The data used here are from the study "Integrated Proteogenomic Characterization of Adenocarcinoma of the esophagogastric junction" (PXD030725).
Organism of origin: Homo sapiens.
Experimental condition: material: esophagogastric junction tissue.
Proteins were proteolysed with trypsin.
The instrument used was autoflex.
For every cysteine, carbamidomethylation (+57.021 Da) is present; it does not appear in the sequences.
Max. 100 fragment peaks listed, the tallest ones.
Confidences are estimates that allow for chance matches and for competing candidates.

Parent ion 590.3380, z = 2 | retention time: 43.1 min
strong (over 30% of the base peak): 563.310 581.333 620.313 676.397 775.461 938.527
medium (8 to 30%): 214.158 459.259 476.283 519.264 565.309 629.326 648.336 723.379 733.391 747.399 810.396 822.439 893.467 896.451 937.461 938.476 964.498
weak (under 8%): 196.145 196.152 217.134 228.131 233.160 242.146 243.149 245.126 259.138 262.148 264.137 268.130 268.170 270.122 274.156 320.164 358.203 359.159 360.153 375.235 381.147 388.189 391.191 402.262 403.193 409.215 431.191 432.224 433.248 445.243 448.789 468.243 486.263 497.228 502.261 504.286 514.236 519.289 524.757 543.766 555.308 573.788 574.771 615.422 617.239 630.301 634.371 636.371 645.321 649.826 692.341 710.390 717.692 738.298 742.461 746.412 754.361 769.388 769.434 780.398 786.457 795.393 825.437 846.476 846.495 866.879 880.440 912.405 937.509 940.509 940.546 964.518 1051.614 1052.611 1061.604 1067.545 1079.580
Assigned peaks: y3 at 375.235; y4 at 476.283; y5 at 563.310; y6 at 676.397; y7 at 775.461; y8 at 938.527; y9 at 1051.614; b2 at 242.146; b4 at 504.286; y2-NH3 at 259.138; y3-NH3 at 358.203; y4-NH3 at 459.259; b3-NH3 at 388.189; b4-H2O at 486.263; a2 at 214.158; precursor-H2O++ at 581.333
Match: QIYVISTVTR
Confidence: 0.99
Molecular formula: C53H90N14O16
Mass error: -3.8 ppm
Cleavages seen: 7 of 9
Observed mass: 1178.661 Da
Order not fixed by the main ion series: V8-R10